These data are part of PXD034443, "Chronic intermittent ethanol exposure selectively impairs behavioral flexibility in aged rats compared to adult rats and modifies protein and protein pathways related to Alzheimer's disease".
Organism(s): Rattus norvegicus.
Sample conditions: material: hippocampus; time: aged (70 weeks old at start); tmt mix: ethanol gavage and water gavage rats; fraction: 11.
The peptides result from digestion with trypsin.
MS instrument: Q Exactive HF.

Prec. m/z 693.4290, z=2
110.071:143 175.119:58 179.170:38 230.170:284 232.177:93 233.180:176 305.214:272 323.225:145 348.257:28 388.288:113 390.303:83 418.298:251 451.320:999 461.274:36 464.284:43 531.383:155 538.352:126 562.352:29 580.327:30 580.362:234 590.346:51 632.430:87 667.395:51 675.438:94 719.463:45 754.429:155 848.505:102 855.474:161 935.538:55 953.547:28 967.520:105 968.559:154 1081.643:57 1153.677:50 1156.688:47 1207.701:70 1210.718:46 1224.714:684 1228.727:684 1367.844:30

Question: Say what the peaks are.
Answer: 451.320 (y1 +K(tmtpro)) | 538.352 (y2 +S) | 667.395 (y3 +E) | 754.429 (y4 +S) | 855.474 (y5 +T) | 968.559 (y6 +L) | 418.298 (b1 +(tmtpro)-L) | 531.383 (b2 +L) | 632.430 (b3 +T) | 719.463 (b4 +S) | 848.505 (b5 +E) | 935.538 (b6 +S) | 390.303 (a1) | 305.214 (tag ion)

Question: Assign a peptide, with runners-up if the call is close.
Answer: (tmtpro)-LLTSESK(tmtpro) [high, 99%]

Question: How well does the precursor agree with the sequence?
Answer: Theoretical m/z 693.4284; mass error +0.8 ppm.

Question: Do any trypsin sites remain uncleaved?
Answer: No site was missed.

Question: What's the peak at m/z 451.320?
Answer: Assignment for m/z 451.320: y1, i.e. the last residue (K), charge 1+.